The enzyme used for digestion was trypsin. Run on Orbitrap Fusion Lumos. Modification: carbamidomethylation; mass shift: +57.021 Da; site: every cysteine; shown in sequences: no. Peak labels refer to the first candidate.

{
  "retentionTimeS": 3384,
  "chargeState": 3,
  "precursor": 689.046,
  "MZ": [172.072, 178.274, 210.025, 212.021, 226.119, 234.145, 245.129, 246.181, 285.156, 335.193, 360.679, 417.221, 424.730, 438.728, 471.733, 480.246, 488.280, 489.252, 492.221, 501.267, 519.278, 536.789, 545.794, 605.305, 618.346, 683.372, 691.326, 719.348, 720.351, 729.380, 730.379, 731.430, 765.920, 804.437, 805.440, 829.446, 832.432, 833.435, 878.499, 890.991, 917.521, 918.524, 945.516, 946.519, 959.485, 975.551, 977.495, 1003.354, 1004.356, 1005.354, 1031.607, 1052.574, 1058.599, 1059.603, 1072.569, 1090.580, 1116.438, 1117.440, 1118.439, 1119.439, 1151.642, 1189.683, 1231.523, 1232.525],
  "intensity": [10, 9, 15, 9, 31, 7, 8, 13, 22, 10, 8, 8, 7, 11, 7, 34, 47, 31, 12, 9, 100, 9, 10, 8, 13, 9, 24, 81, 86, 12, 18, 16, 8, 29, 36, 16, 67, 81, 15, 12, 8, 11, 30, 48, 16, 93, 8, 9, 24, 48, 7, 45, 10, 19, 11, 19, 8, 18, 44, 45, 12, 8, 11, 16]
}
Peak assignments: 246.181 [y2 +VK], 618.346 [y5 +KDE], 731.430 [y6 +L], 878.499 [y7 +F], 975.551 [y8 +P], 488.280 [y8++], 1189.683 [y10 +TL], 765.920 [y13++ +GHF], 890.991 [y15++ +LH], 172.072 [b2 +NG], 285.156 [b3 +L], 729.380 [b7], 438.728 [b8++ +F], 977.495 [b9 +T], 489.252 [b9++], 1090.580 [b10 +L], 545.794 [b10++], 959.485 [b9-H2O], 480.246 [b9-H2O++], 1072.569 [b10-H2O], 536.789 [b10-H2O++], 683.372 [precursor-NH3+++], 730.379 [internal PFLKDE]
What it could be: {"NGLLHGHFTLPFLKDEVK": "99%"}
Mods: none
Monoisotopic mass: 2064.1156 Da
Intensity explained: 29%
Cleavages seen: 11 of 17
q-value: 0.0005
Neutral mass: 2064.116 Da